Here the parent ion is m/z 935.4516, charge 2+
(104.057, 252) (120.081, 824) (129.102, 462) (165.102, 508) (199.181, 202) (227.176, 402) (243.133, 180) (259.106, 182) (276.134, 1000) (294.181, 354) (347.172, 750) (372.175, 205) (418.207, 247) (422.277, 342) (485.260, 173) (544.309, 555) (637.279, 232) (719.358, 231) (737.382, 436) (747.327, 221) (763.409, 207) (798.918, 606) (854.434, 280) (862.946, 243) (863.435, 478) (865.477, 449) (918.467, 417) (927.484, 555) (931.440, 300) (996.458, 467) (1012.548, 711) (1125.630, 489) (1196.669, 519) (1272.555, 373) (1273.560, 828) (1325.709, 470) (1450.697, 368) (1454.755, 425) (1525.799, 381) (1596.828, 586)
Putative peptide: ILLEEPEDGPEGVDMAR
Conf.: toss-up
Other possibilities: none found
Peak assignments: 199.181 -> a2, 227.176 -> b2, 931.440 -> y9, 1272.555 -> y12

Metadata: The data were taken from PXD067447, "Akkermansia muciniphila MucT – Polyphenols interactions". organism=Akkermansia muciniphila ATCC BAA-835. Recorded for this sample: strain: MucT (ATCC BAA-835); material: cells; medium: basal medium; treatment: vehicle control; time: 12 h. Cleaved with trypsin. Fragmentation was carried out by HCD, with Orbitrap Exploris 480 as the instrument.